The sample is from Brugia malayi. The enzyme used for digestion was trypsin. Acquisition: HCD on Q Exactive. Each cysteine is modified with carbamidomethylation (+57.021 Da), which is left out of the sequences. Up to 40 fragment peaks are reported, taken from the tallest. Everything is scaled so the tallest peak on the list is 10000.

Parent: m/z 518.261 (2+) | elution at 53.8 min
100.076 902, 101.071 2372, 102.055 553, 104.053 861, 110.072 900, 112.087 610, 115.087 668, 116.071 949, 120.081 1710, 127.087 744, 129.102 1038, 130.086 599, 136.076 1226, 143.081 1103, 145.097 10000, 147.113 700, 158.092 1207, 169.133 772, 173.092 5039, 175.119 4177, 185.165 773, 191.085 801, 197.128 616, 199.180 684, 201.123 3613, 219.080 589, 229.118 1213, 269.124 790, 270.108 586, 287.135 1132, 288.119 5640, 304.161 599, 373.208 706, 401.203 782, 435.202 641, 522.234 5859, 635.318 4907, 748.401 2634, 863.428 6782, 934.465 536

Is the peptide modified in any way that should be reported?
No modifications to list.

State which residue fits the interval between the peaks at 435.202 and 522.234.
That is a gap of 87.032, so it matches serine (S) (residue mass 87.032).

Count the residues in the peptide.
9 residues in total.

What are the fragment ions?
175.119 y1, 304.161 y2, 435.202 y3, 522.234 y4, 635.318 y5, 748.401 y6, 863.428 y7, 934.465 y8, 173.092 b2, 288.119 b3, 401.203 b4, 158.092 y1-NH3, 287.135 y2-NH3, 270.108 b3-H2O, 145.097 a2, 373.208 a4, 191.085 int(SM-CO), 201.123 int(LS), 219.080 int(SM), 229.118 int(DL), 102.055 imm. E, 104.053 imm. M, 112.087 imm. R-NH3

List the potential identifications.
TADLLSMER
Estimated confidence: very high, 99%

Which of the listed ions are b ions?
b2, b3 and b4.

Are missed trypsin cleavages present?
No missed cleavages.

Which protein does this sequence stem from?
Dolichyl-diphosphooligosaccharide-protein glycosyltransferase subunit TMEM258 (bma-tmem-258, A0A0H5SND6), residues 2 to 10.